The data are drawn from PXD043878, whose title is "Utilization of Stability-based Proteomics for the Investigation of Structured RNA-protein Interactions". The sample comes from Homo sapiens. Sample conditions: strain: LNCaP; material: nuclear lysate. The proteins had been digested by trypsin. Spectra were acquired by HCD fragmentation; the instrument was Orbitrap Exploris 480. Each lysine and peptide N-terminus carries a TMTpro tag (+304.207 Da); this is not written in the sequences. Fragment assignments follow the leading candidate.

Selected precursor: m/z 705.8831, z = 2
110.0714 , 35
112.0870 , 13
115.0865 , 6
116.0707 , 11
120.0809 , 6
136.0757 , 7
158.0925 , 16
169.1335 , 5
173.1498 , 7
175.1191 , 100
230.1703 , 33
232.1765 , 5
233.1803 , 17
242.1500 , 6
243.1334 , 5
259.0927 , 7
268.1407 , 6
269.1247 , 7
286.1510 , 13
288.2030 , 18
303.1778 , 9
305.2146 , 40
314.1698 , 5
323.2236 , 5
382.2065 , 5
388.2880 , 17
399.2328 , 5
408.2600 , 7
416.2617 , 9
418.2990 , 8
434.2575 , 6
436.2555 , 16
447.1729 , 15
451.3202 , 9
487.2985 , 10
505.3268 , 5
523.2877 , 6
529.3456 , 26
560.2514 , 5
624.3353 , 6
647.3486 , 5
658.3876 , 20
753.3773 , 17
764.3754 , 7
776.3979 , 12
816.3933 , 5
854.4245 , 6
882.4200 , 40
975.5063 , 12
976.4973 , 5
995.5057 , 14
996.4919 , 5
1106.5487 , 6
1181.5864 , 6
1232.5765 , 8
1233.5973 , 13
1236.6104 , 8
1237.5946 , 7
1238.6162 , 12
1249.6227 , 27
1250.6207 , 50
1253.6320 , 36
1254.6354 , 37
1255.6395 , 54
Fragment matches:
y1 +R	175.1191
y2 +Q	303.1778
y3 +I	416.2617
y4 +I	529.3456
y5 +E	658.3876
y8 +STE	975.5063
b1 +M	436.2555
b2 +S	523.2877
b3 +T	624.3353
b4 +E	753.3773
b5 +E	882.4200
b6 +I	995.5057
y1-NH3	158.0925
y2-NH3	286.1510
y3-NH3	399.2328
a1	408.2600
a5	854.4245
int STEE	447.1729
immonium R-NH3	112.0870
intact tag	305.2146
What it could be:
  MSTEEIIQR: firm
Mods: only the fixed ones
Elemental formula: C53[13C]7H104N14[15N]2O20S
Calculated mass: 1409.7509 Da
Precursor error: +0.5 ppm
Cleavages seen: 8 of 8
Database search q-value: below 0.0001
Source protein: 26S proteasome regulatory subunit 6A (PSMC3, P17980)
Location: 36-44